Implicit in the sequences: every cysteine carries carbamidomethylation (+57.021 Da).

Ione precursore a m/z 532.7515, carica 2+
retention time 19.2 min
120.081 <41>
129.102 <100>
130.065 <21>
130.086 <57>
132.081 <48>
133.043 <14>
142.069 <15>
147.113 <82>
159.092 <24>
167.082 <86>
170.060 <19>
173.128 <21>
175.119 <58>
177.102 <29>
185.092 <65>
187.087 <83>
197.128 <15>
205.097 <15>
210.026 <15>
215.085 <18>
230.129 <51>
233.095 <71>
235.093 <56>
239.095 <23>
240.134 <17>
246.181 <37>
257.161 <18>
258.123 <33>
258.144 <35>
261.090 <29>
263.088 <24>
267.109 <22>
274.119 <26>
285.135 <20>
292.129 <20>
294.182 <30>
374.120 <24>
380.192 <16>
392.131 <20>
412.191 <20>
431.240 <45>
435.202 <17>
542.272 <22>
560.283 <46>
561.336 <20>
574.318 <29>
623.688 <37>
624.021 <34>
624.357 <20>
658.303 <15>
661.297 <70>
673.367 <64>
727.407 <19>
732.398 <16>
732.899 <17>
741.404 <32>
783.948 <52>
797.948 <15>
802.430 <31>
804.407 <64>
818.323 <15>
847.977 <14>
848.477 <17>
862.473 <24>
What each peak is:
imm F	120.081
y1-H2O	129.102
y1-NH3	130.086
y1	147.113
a2	233.095
b2	261.090
y2	294.182
b3-H2O	374.120
LEH internal	380.192
b3	392.131
y3	431.240
y4-H2O	542.272
y4	560.283
y5	673.367
y6	804.407
Sequence: EMMLEHFK, 0.99
Mods: none
Theoretical neutral mass: 1063.4831 Da
Precursor error: +5.0 ppm
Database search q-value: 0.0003
Protein match: DnaJ homolog subfamily C member 13 (DNAJC13, O75165)
Residues: 1944-1951
Species: Homo sapiens
Neutral mass: 1063.488 Da
Residues whose order the peaks leave open: E1-M2

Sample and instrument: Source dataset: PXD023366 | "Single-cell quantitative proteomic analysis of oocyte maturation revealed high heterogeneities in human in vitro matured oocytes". Taxon: Homo sapiens. The sample: material: oocyte (single cell); time: metaphase II; treatment: in vitro maturation. Cleaved with trypsin. The fragmentation method was HCD, and the measurements were made on Q Exactive HF.